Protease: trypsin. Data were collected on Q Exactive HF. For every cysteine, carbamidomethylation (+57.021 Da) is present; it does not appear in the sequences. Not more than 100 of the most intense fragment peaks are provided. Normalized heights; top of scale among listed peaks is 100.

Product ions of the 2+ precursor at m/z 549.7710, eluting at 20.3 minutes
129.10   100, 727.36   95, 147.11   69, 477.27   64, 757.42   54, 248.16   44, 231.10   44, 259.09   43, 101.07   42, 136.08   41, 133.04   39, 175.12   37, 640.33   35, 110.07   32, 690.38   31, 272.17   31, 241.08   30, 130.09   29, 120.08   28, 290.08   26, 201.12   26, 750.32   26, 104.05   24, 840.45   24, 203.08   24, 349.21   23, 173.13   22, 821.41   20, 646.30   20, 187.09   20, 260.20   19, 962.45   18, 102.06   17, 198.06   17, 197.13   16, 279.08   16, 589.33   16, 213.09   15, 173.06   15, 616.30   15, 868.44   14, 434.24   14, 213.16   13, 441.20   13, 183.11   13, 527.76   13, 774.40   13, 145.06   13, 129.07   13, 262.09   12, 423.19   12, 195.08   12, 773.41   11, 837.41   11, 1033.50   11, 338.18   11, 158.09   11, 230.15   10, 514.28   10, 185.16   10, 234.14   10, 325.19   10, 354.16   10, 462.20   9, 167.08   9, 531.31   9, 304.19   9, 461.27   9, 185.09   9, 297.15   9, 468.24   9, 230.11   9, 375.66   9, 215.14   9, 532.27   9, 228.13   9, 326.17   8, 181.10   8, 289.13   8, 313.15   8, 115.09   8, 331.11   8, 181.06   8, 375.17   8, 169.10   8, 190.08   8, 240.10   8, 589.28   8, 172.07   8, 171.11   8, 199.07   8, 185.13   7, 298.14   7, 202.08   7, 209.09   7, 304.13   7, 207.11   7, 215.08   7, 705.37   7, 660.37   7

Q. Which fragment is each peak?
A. 147.11 is y1 +K; 248.16 is y2 +T; 349.21 is y3 +T; 477.27 is y5 +GA; 640.33 is y6 +Y; 727.36 is y7 +S; 840.45 is y8 +I; 259.09 is b2 +EE; 129.10 is y1-H2O; 130.09 is y1-NH3; 230.15 is y2-H2O; 241.08 is b2-H2O; 354.16 is b3-H2O; 441.20 is b4-H2O; 102.06 is a1; 231.10 is a2; 230.11 is int(GAT); 136.08 is immonium Y

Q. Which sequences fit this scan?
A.
* EEISYGATTK (confidence 99%)

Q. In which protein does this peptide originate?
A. non-specific serine/threonine protein kinase (LOC116299811, A0A6P8IEL8, Actinia tenebrosa), residues 281 to 290.

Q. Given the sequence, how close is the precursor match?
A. Calculated m/z: 549.7693; error: +3.1 ppm.

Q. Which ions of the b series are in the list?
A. b2.

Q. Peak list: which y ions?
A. y1, y2, y3, y5, y6, y7 and y8.